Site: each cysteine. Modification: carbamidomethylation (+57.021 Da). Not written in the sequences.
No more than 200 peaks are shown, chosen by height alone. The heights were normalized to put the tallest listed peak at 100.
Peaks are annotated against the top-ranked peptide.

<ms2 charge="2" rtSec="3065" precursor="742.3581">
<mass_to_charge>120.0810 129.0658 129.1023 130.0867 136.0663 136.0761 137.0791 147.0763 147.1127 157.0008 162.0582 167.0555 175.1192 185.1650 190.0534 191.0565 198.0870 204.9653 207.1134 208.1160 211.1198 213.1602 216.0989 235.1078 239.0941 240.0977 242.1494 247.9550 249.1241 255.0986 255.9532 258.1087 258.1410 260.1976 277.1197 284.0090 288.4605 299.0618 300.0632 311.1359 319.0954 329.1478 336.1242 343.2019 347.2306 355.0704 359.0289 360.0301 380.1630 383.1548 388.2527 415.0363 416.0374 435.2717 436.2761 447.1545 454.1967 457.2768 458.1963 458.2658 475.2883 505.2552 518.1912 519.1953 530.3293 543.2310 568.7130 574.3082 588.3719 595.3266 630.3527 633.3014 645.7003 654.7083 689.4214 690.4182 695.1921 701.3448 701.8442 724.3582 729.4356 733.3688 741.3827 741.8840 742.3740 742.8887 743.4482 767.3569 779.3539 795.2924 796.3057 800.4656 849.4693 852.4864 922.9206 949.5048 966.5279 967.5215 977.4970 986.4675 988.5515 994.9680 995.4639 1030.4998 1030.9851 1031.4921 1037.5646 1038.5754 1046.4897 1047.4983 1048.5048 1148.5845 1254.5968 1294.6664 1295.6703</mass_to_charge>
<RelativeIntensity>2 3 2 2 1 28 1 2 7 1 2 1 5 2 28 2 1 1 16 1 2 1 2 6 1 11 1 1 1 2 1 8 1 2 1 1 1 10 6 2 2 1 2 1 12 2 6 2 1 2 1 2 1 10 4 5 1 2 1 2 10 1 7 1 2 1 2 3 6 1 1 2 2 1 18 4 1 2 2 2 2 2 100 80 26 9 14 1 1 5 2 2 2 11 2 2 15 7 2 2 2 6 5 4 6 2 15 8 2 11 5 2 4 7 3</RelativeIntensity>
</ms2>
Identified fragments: 190.0534 b1, 136.0761 imm(Y), 689.4214 y6, 966.5279 y8, 1037.5646 y9, 347.2306 y3, 852.4864 y7, 240.0977 EQ-H2O internal, 475.2883 y4, 1038.5754 y9 iso1, 258.1087 EQ internal, 147.1127 y1, 1294.6664 y11, 518.1912 b4, 588.3719 y5, 795.2924 b6, 447.1545 b3, 574.3082 y10-H2O++, 1295.6703 y11 iso1, 311.1359 EQA-H2O internal, 949.5048 y8-NH3, 458.2658 y4-NH3, 129.1023 y1-H2O, 130.0867 y1-NH3, 162.0582 a1, 255.0986 b2-CH4SO, 319.0954 b2, 457.2768 y4-H2O, 383.1548 b3-CH4SO, 216.0989 QS internal, 260.1976 y2, 191.0565 b1 iso1, 454.1967 b4-CH4SO, 519.1953 b4 iso1, 198.0870 QS-H2O internal, 137.0791 imm(Y) iso1, 329.1478 EQA internal, 242.1494 IQ internal
Shortlist:
  (+42.01)-M(+15.99)EQANYTIQSLK (0.99)
Chemical formula: C63H102N16O23S
Precursor mass error: -0.5 ppm
Intensity explained: 36%
Source protein: Charged multivesicular body protein 5 (CHMP5, Q9NZZ3)
Position in protein: 89-100
Precursor neutral mass: 1482.702 Da
Residues the ladder does not order: none

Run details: The sample analysed here came from Homo sapiens. The fragmentation method was HCD.